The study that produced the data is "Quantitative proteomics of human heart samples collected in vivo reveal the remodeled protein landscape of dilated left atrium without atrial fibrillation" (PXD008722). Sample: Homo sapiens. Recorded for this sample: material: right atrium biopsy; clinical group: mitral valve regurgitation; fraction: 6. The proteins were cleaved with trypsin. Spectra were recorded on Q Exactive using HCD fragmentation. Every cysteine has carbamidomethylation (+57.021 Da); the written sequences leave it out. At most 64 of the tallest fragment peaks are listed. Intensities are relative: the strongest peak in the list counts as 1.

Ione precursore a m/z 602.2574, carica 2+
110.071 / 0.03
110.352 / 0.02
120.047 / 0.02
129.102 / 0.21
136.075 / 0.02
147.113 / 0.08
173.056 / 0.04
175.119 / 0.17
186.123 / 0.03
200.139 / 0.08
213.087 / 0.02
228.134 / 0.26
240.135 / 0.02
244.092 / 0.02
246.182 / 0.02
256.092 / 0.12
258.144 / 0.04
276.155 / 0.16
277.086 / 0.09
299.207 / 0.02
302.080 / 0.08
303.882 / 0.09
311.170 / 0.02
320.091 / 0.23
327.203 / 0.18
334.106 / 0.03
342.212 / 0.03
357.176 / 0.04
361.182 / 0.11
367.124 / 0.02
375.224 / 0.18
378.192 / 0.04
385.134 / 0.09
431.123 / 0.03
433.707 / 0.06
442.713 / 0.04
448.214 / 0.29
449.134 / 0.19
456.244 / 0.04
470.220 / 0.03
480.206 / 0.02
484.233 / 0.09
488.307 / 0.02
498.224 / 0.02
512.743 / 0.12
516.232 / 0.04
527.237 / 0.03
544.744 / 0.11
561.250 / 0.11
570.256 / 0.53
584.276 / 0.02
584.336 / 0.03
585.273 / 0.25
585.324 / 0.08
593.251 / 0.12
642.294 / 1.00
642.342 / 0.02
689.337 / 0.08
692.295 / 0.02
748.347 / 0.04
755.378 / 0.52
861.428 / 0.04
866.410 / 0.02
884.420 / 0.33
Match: DGM(+15.99)ELGHSGER
Conf.: 99%
Runners-up: none found
Chemical formula: C46H74N16O20S; Calculated monoisotopic mass: 1202.4986 Da; Precursor mass error: +1.4 ppm; Matched intensity: 69%; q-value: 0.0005; Organism: Homo sapiens; Order not fixed by the main ion series: G9-E10
Assigned peaks: 175.119 -> y1 | 361.182 -> y3 | 448.214 -> y4 | 585.273 -> y5 | 642.294 -> y6 | 755.378 -> y7 | 378.192 -> y7^2+ | 884.420 -> y8 | 442.713 -> y8^2+ | 516.232 -> y9^2+ | 544.744 -> y10^2+ | 173.056 -> b2 | 320.091 -> b3 | 449.134 -> b4 | 866.410 -> y8-H2O | 433.707 -> y8-H2O^2+ | 484.233 -> y9-CH4SO^2+ | 512.743 -> y10-CH4SO^2+ | 256.092 -> b3-CH4SO | 302.080 -> b3-H2O | 385.134 -> b4-CH4SO | 431.123 -> b4-H2O | 692.295 -> b7-CH4SO | 570.256 -> precursor-CH4SO^2+ | 593.251 -> precursor-H2O^2+ | 277.086 -> M(+15.99)E internal | 334.106 -> GM(+15.99)E internal | 110.071 -> imm(H)